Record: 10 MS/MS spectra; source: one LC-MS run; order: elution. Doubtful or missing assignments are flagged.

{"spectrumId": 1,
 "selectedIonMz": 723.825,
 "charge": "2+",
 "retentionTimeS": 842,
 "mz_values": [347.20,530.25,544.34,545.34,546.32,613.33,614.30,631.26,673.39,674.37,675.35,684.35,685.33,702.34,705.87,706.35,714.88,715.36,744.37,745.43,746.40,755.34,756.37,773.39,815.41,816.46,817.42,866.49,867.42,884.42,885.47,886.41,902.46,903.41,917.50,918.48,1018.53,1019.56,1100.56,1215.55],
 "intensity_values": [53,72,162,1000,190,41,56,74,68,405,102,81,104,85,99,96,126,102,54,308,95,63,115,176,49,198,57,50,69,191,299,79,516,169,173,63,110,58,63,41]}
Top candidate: ADNQTTAAEPTN[+0.9840]GR
Confidence: very strong
Fragment matches:
- y3, 347.20
- b5, 530.25
- y5, 545.34
- y5 iso1, 546.32
- b6-H2O, 613.33
- b6-NH3, 614.30
- b6, 631.26
- y6, 674.37
- y6 iso1, 675.35
- b7-H2O, 684.35
- b7-NH3, 685.33
- b7, 702.34
- precursor-H2O^2+, 714.88
- y7, 745.43
- y7 iso1, 746.40
- b8-H2O, 755.34
- b8-NH3, 756.37
- b8, 773.39
- y8, 816.46
- y8 iso1, 817.42
- b9-H2O, 884.42
- b9-NH3, 885.47
- b9-NH3 iso1, 886.41
- b9, 902.46
- b9 iso1, 903.41
- y9, 917.50
- y9 iso1, 918.48
- y10, 1018.53
- y10 iso1, 1019.56
- b11, 1100.56
- b12, 1215.55

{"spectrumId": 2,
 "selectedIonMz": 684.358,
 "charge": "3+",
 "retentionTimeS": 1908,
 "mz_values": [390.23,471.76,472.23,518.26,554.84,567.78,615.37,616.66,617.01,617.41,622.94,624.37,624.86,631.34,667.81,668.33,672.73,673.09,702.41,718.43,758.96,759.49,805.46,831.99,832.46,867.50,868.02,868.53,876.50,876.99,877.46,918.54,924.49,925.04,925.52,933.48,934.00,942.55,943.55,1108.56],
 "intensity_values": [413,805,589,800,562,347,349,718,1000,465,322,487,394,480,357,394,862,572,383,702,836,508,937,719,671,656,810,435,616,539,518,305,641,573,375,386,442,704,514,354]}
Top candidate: AINPPVDATQTPEWAALQK at M+1
Confidence: weak
Fragment matches:
- b11^2+, 554.84
- b13^2+, 668.33
- y12^2+, 672.73
- b16^2+, 831.99
- y16^2+, 876.50
- y17^2+, 933.48
- y8, 942.55
- y8 iso1, 943.55
- b11, 1108.56

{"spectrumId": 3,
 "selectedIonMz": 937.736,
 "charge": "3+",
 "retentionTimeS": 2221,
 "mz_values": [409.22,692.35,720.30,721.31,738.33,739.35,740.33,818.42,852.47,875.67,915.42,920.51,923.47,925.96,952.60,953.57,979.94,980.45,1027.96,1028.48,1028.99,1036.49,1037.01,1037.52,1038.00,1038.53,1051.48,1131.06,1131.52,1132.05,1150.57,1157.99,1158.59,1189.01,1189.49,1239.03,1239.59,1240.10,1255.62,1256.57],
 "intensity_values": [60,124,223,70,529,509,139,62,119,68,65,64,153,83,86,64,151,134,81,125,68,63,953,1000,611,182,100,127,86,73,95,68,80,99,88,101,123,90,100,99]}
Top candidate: DAFTDGMPFDGSSVQGFQAINESDM[+15.9949]K at M+1
Confidence: strong
Fragment matches:
- y3, 409.22
- y12^2+, 692.35
- b7-H2O, 720.30
- b7, 738.33
- y6, 739.35
- y6 iso1, 740.33
- y7, 852.47
- y8, 923.47
- b20^2+, 1036.49
- y9, 1051.48
- y21^2+, 1131.06
- b22^2+, 1157.99
- y23^2+, 1239.03
- y11, 1255.62
- y11 iso1, 1256.57

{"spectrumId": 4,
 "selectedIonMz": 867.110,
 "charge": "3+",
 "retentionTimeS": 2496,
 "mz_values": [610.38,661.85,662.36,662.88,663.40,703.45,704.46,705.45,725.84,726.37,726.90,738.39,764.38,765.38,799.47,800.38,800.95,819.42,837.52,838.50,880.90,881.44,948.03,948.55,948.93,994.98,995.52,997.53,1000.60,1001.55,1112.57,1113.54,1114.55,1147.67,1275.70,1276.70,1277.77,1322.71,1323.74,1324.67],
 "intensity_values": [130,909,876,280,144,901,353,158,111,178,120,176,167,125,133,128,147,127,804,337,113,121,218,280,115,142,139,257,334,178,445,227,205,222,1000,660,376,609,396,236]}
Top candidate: AAGPLTVGAVYFQPIDMYPASMGLK at M+2
Confidence: strong
Fragment matches:
- b7, 610.38
- y12^2+, 661.85
- y7, 703.45
- y7 iso1, 704.46
- y13^2+, 725.84
- b9, 738.39
- y14^2+, 799.47
- b16^2+, 800.95
- b10-H2O, 819.42
- b10, 837.52
- b10 iso1, 838.50
- y15^2+, 880.90
- b18^2+, 948.03
- y18^2+, 994.98
- y9, 997.53
- b11, 1000.60
- b11 iso1, 1001.55
- y10, 1112.57
- y10 iso1, 1113.54
- b12, 1147.67
- b13, 1275.70
- b13 iso1, 1276.70
- y12, 1322.71
- y12 iso1, 1323.74

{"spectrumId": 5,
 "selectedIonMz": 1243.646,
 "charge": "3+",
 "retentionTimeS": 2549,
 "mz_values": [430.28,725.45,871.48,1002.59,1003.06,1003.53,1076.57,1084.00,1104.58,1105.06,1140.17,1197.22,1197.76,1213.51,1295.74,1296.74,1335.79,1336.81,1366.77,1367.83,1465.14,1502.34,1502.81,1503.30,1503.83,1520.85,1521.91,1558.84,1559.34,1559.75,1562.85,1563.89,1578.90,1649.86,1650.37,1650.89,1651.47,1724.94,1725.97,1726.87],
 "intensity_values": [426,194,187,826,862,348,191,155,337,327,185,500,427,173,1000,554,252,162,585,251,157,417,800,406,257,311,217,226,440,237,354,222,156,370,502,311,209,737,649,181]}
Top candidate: NGVELVLPTDVVVN[+0.9840]AGFPAGDTPVAPEVVAADAIPADK
Confidence: moderate
Runners-up: N[+0.9840]GVELVLPTDVVVNAGFPAGDTPVAPEVVAADAIPADK - very weak
Fragment matches under the best match:
- y4, 430.28
- b7, 725.45
- y9, 871.48
- y21^2+, 1002.59
- b22^2+, 1084.00
- y23^2+, 1104.58
- y24^2+, 1140.17
- y25^2+, 1197.76
- y13, 1295.74
- b13, 1335.79
- b13 iso1, 1336.81
- y14, 1366.77
- y14 iso1, 1367.83
- b30^2+, 1465.14
- y31^2+, 1502.81
- y32^2+, 1559.34
- y16, 1562.85
- y16 iso1, 1563.89
- b16, 1578.90
- b34^2+, 1650.37

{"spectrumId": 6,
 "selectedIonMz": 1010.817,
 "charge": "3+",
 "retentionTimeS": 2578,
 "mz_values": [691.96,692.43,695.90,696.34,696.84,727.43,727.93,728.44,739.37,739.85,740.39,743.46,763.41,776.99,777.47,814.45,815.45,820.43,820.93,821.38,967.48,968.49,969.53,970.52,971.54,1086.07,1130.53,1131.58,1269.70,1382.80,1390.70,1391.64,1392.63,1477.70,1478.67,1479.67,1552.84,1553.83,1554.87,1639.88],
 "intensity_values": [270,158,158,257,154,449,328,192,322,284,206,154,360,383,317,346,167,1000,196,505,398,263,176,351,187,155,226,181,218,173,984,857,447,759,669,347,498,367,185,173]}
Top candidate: ALAAESEAAGVDALLAVSPYYFGPSPDC[+45.9877]AK at M+1
Confidence: strong
Fragment matches:
- b15^2+, 691.96
- y12^2+, 695.90
- b16^2+, 727.43
- y13^2+, 739.37
- b8, 743.46
- y7, 763.41
- b17^2+, 776.99
- b9, 814.45
- b9 iso1, 815.45
- y8, 820.43
- y9, 967.48
- y9 iso1, 968.49
- b11, 970.52
- b11 iso1, 971.54
- y10, 1130.53
- y10 iso1, 1131.58
- b14, 1269.70
- b15, 1382.80
- y12, 1390.70
- y12 iso1, 1391.64
- y13, 1477.70
- y13 iso1, 1478.67
- b17, 1552.84
- b17 iso1, 1553.83
- b18, 1639.88

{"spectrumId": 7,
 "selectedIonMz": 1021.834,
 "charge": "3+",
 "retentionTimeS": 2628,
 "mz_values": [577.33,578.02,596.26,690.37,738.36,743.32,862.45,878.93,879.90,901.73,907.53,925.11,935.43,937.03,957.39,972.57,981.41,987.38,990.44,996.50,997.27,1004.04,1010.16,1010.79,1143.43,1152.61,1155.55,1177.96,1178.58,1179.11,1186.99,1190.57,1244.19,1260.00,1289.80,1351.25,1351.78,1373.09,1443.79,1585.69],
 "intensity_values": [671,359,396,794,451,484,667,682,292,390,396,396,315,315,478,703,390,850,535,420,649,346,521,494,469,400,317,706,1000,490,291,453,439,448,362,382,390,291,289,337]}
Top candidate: SGEAPDWQTVASDVSGSVVSIQTALSNGTAK at M+1
Confidence: strong
Fragment matches:
- y6, 577.33
- y7, 690.37
- y15^2+, 738.36
- b7, 743.32
- y9, 862.45
- b19^2+, 937.03
- y10, 990.44
- y21^2+, 996.50
- b24^2+, 1186.99
- y12, 1190.57
- y13, 1289.80
- b28^2+, 1373.09
- b14, 1443.79

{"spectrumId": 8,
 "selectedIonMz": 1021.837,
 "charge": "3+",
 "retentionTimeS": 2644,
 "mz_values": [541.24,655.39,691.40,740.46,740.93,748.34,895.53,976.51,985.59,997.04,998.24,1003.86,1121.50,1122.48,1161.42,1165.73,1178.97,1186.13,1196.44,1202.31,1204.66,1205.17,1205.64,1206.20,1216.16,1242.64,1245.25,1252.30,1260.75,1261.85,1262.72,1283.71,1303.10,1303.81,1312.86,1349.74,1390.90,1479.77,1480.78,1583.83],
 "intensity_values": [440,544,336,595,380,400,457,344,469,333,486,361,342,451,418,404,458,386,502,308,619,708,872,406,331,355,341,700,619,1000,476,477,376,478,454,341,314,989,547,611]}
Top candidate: DINVVNPSTGDEQTLPFIQVFDESELR at M+1
Confidence: strong
Fragment matches:
- b5, 541.24
- b6, 655.39
- y6, 748.34
- y7, 895.53
- y9, 1122.48
- y21^2+, 1204.66
- y22^2+, 1261.85
- y12, 1479.77
- y12 iso1, 1480.78
- b15, 1583.83

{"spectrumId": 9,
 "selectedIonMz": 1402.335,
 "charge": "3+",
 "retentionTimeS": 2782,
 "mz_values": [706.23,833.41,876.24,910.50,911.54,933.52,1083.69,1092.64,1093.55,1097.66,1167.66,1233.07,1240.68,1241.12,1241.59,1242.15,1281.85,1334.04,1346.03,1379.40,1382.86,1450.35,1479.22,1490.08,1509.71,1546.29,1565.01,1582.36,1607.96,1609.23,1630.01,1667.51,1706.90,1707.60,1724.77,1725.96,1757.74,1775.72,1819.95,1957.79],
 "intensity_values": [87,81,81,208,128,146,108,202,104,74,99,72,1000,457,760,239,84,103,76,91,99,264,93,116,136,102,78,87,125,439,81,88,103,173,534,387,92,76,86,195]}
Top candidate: YDVEGISQELFDQTVPTVFSEPQVDNVAYDLPDFAGAK at M+1
Confidence: weak
Runners-up: YDVEGISQELFDQTVPTVFSEPQVDN[+0.9840]VAYDLPDFAGAK - very weak
Fragment matches under the best match:
- y17^2+, 910.50
- y9, 933.52
- y11, 1167.66
- y23^2+, 1240.68
- b24-H2O^2+, 1346.03
- b15-H2O, 1706.90
- b15, 1724.77
- b15 iso1, 1725.96
- y17, 1819.95

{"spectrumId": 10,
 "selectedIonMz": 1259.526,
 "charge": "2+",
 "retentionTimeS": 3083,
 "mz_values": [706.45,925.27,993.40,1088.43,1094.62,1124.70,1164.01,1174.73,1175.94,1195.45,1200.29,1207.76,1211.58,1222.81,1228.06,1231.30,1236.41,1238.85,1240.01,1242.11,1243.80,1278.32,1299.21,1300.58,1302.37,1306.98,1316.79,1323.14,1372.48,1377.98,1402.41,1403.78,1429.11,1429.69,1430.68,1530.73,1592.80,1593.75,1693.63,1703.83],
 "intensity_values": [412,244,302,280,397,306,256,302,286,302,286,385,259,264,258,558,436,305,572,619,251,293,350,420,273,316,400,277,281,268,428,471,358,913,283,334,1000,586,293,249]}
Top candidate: WSC[+45.9877]SDTAQYGDYTSTVITDETK at M+1
Confidence: strong
Fragment matches:
- y6, 706.45
- b8, 925.27
- b9, 1088.43
- y10, 1094.62
- y13, 1429.69
- y13 iso1, 1430.68
- y14, 1592.80
- y14 iso1, 1593.75
- y15-NH3, 1703.83

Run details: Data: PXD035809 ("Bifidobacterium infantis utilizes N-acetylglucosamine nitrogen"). Organisms in this study: Bifidobacterium longum subsp. infantis and Bifidobacterium longum subsp. infantis ATCC 15697 = JCM 1222 = DSM 20088. The sample: strain: ATCC 15697 (UMA 272); material: cells; medium: modified MRS with L-cysteine 0.03% only; time: mid-exponential phase. The protease here was trypsin. Acquisition was done on Orbitrap Fusion. Fragment tolerance: 0.5 m/z.